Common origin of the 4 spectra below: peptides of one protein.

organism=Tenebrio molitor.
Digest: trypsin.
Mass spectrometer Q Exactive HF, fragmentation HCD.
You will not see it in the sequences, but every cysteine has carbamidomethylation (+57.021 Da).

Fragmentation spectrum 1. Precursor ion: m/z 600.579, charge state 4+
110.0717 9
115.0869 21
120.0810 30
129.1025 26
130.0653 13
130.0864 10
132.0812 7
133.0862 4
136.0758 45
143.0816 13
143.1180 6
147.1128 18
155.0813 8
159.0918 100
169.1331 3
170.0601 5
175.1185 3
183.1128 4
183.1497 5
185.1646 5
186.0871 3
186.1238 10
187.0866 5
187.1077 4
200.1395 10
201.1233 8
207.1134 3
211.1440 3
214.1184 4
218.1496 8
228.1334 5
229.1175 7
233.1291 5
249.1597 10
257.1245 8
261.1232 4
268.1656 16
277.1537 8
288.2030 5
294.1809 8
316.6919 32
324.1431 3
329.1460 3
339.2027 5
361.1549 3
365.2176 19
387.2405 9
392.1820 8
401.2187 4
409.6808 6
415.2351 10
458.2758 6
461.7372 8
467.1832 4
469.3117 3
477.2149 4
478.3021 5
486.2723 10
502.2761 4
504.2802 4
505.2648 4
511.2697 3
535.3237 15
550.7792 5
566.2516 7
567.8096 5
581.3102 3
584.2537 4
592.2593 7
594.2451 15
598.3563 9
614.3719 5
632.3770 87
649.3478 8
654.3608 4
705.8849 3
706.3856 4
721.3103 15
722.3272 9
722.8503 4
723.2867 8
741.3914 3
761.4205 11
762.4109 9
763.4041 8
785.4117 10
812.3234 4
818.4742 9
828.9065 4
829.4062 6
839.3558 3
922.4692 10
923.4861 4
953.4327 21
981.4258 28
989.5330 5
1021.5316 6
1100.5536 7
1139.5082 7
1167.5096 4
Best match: NLKLEYLDLYLVHWPHAFK
Probability: 99%
Alternative assignments: none in contention
Ion assignments:
110.0717 imm(H)
120.0810 imm(F)
129.1025 y1-H2O
130.0864 y1-NH3
136.0758 imm(Y)
147.1128 y1
159.0918 imm(W)
183.1128 y3^2
200.1395 a2
228.1334 b2
277.1537 y2-NH3
294.1809 y2
339.2027 b3-NH3
365.2176 y3
392.1820 internal YLD
461.7372 y7^2
469.3117 b4
486.2723 b8-H2O^2
502.2761 y4
505.2648 internal YLDL
511.2697 y8^2
567.8096 y9^2
598.3563 b5
649.3478 y10^2
705.8849 y11^2
706.3856 y11^2 iso1
761.4205 b6
762.4109 y18^3
763.4041 y12^2
785.4117 y6
922.4692 y7
989.5330 b8
1021.5316 y8

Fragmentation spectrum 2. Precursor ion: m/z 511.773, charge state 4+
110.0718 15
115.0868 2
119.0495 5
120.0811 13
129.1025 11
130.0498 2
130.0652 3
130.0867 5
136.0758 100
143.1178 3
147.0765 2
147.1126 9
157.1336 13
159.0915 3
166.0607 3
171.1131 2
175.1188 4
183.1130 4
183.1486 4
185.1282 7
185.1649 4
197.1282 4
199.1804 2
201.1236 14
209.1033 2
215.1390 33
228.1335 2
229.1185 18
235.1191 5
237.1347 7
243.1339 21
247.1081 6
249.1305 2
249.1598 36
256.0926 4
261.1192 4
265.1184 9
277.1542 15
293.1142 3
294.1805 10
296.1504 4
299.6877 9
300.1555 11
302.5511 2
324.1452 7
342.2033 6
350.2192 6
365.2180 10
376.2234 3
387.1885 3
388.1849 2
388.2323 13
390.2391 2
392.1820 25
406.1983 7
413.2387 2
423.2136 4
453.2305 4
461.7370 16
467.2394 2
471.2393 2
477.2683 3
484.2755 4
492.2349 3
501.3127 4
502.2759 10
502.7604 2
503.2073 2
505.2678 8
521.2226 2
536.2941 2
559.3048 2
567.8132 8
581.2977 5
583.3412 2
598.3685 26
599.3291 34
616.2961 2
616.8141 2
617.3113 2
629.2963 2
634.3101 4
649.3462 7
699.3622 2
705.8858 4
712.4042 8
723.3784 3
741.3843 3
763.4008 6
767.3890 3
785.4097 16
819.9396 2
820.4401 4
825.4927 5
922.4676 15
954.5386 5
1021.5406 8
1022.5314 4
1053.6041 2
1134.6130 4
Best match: LEYLDLYLVHWPHAFK
Probability: 99%
Alternative assignments: none in contention
Ion assignments:
110.0718 imm(H)
120.0811 imm(F)
129.1025 y1-H2O
130.0867 y1-NH3
136.0758 imm(Y)
147.1126 y1
159.0915 imm(W)
183.1130 y3^2
201.1236 internal LD-CO
209.1033 internal HA
215.1390 a2
229.1185 internal LD
235.1191 internal PH
237.1347 internal VH
243.1339 b2
265.1184 internal EY-CO
277.1542 y2-NH3
293.1142 internal EY
294.1805 y2
296.1504 internal HW-CO
324.1452 internal HW
342.2033 internal LDL
350.2192 internal LVH
365.2180 y3
376.2234 internal YLV
388.1849 b3-H2O
390.2391 internal LYL
392.1820 internal YLD
406.1983 b3
423.2136 internal VHW
461.7370 y7^2
492.2349 internal WPHA
502.2759 y4
502.7604 y8-NH3^2
505.2678 internal YLDL
521.2226 internal EYLD
536.2941 internal LVHW
559.3048 y9-NH3^2
567.8132 y9^2
599.3291 y5
616.2961 b5-H2O
634.3101 b5
649.3462 y10^2
705.8858 y11^2
723.3784 b11^2
763.4008 y12^2
785.4097 y6
819.9396 y13^2
820.4401 y13^2 iso1
922.4676 y7
1021.5406 y8
1022.5314 prec^2
1134.6130 y9

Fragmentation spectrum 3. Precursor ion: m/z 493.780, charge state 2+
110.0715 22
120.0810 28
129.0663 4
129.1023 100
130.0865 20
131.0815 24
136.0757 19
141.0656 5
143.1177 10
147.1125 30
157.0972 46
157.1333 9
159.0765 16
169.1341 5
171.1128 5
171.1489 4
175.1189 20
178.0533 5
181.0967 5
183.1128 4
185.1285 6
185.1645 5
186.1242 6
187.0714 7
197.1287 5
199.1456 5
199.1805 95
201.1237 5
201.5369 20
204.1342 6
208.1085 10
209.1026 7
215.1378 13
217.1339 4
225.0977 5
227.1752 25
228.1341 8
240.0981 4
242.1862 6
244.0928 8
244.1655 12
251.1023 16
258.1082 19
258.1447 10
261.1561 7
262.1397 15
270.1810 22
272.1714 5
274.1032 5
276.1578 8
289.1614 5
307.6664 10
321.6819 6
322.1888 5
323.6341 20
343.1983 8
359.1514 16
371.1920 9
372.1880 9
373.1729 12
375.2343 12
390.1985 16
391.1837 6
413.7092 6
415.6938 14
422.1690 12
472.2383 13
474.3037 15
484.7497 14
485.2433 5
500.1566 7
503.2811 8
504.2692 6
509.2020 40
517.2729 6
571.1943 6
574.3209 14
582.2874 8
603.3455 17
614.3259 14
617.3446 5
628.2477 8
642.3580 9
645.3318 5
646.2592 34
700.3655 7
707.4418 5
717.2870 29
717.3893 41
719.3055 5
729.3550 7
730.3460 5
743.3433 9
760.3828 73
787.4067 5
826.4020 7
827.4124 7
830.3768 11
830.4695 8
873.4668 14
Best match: IIGEAIQDK
Probability: 99%
Alternative assignments: none in contention
Ion assignments:
129.1023 y1-H2O
130.0865 y1-NH3
147.1125 y1
199.1805 a2
227.1752 b2
240.0981 internal GEA-H2O
258.1082 internal GEA
262.1397 y2
371.1920 internal IGEA
372.1880 y3-H2O
373.1729 y3-NH3
390.1985 y3
503.2811 y4
574.3209 y5
760.3828 y7
873.4668 y8

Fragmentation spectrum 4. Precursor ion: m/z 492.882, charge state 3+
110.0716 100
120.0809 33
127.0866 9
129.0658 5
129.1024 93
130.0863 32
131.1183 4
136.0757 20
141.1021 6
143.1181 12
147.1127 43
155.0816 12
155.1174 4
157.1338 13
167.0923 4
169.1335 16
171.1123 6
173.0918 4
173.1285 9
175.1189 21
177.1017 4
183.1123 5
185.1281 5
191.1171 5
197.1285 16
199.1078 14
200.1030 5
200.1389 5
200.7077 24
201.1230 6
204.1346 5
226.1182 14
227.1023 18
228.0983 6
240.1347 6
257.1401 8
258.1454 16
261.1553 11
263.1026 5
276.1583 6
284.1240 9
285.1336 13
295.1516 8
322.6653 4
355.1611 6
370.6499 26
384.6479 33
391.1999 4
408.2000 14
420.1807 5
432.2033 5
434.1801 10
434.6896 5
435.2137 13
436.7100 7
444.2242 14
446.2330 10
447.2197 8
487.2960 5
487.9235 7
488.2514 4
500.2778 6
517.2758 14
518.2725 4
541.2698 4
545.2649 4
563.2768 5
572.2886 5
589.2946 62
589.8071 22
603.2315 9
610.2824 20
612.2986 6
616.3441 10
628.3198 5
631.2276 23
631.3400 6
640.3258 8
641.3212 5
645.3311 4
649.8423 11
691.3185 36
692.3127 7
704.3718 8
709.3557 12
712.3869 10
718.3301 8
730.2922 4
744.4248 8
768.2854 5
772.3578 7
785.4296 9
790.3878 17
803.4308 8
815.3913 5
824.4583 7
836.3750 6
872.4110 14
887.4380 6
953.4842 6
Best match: HFDCAHVYGNEK
Probability: 99%
Alternative assignments: none in contention
Ion assignments:
110.0716 imm(H)
120.0809 imm(F)
129.1024 y1-H2O
130.0863 y1-NH3
136.0757 imm(Y)
147.1127 y1
257.1401 a2
258.1454 y2-H2O
276.1583 y2
285.1336 b2
384.6479 b6^2
434.1801 b7^2
447.2197 y4
603.2315 a5
610.2824 y5
631.2276 b5
709.3557 y6
768.2854 b6

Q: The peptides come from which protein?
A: NADP-dependent oxidoreductase domain-containing protein (GEV33_012277, A0A8J6H9C6).

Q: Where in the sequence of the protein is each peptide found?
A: HFDCAHVYGNEK (47-58), IIGEAIQDK (59-67), NLKLEYLDLYLVHWPHAFK (104-122), LEYLDLYLVHWPHAFK (107-122).

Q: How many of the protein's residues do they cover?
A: The peptides cover 40 of the 670 residues, i.e. 6%.